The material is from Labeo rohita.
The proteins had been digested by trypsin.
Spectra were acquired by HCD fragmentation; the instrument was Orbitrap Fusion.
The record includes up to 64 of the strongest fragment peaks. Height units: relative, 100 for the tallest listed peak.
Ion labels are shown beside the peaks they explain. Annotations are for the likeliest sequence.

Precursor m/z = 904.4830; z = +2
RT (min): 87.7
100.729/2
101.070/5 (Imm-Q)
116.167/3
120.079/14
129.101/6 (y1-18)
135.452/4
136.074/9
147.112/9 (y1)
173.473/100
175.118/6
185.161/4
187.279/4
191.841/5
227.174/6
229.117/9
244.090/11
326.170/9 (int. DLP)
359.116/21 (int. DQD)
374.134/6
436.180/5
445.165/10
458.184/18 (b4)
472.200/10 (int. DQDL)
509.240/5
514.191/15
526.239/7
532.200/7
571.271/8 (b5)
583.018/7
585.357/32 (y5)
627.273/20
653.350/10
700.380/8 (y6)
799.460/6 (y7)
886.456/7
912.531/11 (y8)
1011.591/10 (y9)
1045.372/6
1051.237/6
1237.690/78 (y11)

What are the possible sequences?
VDQDLPEVIVDPEVLK
Estimated probability: 90%
Alternative assignments: -

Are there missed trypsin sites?
None were missed.

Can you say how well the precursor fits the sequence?
Computed m/z 904.4880, giving -5.6 ppm error.